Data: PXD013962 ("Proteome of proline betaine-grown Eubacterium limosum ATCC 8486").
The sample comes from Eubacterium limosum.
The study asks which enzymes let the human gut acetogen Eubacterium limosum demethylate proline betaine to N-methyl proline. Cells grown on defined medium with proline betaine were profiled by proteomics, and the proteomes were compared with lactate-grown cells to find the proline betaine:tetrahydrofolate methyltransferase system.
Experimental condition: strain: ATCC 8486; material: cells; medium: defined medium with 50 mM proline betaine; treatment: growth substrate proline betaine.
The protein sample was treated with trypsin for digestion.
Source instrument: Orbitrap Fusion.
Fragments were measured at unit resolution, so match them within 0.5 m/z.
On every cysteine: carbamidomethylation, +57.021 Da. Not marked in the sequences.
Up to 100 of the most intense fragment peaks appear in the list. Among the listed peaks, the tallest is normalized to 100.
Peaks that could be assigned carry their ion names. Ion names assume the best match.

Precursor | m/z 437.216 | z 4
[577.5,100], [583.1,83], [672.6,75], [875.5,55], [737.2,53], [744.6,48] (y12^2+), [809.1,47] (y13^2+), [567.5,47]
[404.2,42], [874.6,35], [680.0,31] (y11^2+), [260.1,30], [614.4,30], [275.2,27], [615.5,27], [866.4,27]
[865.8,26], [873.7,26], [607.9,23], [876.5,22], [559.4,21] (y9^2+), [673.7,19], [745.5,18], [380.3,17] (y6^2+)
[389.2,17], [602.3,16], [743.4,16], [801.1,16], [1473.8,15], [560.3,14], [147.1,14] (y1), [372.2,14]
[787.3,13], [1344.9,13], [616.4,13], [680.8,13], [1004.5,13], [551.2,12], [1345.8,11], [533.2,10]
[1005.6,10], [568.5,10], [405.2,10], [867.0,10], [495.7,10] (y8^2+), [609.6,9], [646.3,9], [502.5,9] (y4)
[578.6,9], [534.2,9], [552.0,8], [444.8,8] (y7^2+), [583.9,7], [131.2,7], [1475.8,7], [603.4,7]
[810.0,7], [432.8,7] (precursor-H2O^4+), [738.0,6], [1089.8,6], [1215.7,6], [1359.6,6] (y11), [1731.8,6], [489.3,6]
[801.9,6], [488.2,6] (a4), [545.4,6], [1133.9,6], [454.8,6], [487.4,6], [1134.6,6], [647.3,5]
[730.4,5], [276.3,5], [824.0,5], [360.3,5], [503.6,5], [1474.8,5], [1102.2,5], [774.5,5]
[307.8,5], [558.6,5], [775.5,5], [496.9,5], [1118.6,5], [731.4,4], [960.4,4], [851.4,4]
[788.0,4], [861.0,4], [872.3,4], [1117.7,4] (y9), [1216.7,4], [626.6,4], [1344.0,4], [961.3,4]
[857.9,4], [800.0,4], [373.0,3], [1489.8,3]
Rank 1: EQEEIKTEEKPEEK (prob. 0.99)
Modified residues: none | Molecular formula: C73H120N18O31 | Intensity explained: 15% | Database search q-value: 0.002 | Residues the ladder does not order: E4-I5, E9-K10, P11-E13